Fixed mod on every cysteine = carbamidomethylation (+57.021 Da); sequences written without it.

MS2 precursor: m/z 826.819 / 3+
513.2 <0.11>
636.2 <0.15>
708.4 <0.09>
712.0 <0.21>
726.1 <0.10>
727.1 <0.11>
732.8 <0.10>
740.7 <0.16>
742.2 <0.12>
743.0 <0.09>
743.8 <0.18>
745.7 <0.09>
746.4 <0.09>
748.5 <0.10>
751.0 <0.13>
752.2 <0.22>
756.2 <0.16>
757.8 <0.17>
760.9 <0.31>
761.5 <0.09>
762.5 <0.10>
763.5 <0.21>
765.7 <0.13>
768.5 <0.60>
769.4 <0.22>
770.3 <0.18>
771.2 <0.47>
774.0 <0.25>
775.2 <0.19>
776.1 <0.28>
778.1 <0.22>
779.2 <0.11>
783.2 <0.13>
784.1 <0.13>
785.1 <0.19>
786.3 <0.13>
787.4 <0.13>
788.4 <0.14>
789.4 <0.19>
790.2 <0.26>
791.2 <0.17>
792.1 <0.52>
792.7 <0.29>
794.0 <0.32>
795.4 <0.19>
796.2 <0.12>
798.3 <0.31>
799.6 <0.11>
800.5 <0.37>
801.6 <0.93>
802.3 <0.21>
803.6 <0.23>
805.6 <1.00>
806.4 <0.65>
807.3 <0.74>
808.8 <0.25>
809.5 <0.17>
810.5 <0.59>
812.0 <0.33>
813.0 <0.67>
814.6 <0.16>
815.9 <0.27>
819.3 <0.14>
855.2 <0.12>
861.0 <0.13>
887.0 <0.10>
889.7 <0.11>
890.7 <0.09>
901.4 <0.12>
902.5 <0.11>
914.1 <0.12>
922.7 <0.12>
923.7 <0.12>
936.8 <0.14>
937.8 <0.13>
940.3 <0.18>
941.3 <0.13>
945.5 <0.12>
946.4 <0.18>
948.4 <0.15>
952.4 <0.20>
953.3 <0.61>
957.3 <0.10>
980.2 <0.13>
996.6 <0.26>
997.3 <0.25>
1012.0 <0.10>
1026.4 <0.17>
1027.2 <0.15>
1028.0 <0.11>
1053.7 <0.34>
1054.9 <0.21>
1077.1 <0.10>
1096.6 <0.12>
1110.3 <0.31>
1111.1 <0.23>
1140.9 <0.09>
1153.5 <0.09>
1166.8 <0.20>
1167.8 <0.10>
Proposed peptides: unknown
Measured neutral mass: 2477.435 Da

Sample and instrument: Proteins were subjected to digestion with trypsin. Tandem mass spectra were obtained by CID. The fragment scans are low resolution (about ±0.5 m/z).